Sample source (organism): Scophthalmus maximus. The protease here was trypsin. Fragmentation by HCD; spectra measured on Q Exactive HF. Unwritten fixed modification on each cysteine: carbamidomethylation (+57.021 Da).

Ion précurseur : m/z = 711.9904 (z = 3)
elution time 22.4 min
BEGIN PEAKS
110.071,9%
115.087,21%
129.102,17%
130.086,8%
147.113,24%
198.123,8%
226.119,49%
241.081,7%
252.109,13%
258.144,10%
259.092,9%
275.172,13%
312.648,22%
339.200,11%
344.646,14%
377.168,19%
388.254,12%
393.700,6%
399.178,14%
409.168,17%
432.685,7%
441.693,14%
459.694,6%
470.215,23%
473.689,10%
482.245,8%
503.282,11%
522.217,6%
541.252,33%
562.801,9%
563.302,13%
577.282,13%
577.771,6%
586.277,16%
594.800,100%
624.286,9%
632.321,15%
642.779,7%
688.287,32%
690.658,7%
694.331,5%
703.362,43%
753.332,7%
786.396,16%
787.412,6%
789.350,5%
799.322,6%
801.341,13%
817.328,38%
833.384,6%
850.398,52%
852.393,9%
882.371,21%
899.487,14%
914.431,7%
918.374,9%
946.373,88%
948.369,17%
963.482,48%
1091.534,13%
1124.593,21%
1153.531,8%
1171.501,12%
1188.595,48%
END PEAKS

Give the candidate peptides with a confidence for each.
GGHFAAM[Oxidation]EEPQLM[Oxidation]AEDIQK
Confidence in the match: 99%
Not ruled out: nothing close

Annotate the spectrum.
y_10^2 = 594.800 | b_9 = 946.373 | y_7 = 850.398 | int PQ = 226.119 | y_10 = 1188.595 | y_8 = 963.482 | y_6 = 703.362 | b_8 = 817.328 | b_6 = 541.252 | b_7 = 688.287 | y_1 = 147.113 | b_5 = 470.215 | y_10-CH4SO = 1124.593 | b_9-CH4SO = 882.371 | y_1-H2O = 129.102 | b_8^2 = 409.168 | y_7-CH4SO = 786.396 | y_5 = 632.321 | b_4 = 399.178 | y_8-CH4SO = 899.487 | b_7^2 = 344.646 | y_2 = 275.172 | y_9 = 1091.534 | b_3 = 252.109 | y_3 = 388.254 | int PQL = 339.200 | y_4 = 503.282 | b_9^2 = 473.689 | y_2-NH3 = 258.144 | imm H = 110.071 | int EE = 259.092 | a_9 = 918.374 | y_10-CH4SO^2 = 562.801 | b_7-CH4SO = 624.286 | y_8^2 = 482.245 | int PQ-CO = 198.123 | y_1-NH3 = 130.086 | b_8-CH4SO = 753.332 | int EE-H2O = 241.081 | precursor-CH4SO^3 = 690.658 | b_8-H2O = 799.322 | b_10^2 = 522.217

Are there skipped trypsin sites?
No.

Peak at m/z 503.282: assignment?
The ion observed at m/z 503.282 is y_4. It represents the last 4 residues (DIQK), charge 1+.

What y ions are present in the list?
y1, y2, y3, y4, y5, y6, y7, y8, y9 and y10.

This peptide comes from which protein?
microsomal epoxide hydrolase (ephx1, A0A8D2ZH89), residues 457 to 475; it is shared, with other genes numbering 2.